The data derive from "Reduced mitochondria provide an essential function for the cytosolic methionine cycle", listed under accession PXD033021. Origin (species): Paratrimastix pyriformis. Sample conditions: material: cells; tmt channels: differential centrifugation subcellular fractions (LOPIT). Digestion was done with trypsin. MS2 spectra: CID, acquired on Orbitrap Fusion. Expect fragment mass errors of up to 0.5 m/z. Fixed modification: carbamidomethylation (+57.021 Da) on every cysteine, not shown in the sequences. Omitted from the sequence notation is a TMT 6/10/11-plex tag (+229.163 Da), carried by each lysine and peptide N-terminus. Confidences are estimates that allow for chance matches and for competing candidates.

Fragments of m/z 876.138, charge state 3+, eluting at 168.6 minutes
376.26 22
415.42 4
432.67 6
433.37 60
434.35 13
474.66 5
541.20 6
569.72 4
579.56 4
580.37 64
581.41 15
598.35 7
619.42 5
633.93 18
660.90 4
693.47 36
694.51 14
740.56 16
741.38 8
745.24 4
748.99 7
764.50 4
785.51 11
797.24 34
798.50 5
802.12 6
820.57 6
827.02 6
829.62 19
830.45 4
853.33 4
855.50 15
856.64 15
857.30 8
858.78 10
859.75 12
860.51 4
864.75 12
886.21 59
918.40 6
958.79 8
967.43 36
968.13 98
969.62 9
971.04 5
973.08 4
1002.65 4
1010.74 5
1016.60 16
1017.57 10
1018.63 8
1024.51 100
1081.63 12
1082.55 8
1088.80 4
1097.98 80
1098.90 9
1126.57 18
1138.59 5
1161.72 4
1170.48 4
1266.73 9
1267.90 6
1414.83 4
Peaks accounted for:
mz,ion
376.26,y_1
433.37,y_2
580.37,y_3
693.47,y_4
856.64,y_5
969.62,y_6
619.42,b_3
918.40,b_7
1081.63,b_8
1138.59,b_9
1266.73,b_11
633.93,b_11++
829.62,b_14++
886.21,b_15++
967.43,b_16++
1024.51,b_17++
1097.98,b_18++
1126.57,b_19++
764.50,y_12-H2O++
820.57,b_14-H2O++
958.79,b_16-H2O++
434.35,y_2 isotope
581.41,y_3 isotope
694.51,y_4 isotope
1082.55,b_8 isotope
1267.90,b_11 isotope
Best hit: LYLGGANYGGAFDELYLFGK
ID confidence: 99%
Modifications: only the fixed ones
Elemental formula: C120[13C]8H186N24[15N]2O33
Calculated mass: 2625.3885 Da
Explained intensity: 63%
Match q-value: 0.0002
From protein: Peptidyl-Asp metallopeptidase (PAPYR_9200, A0ABQ8U8Y9)
Location: 2153-2172
Order taken from the database: L1-L3, G4-N7, G10-A11, F12-E14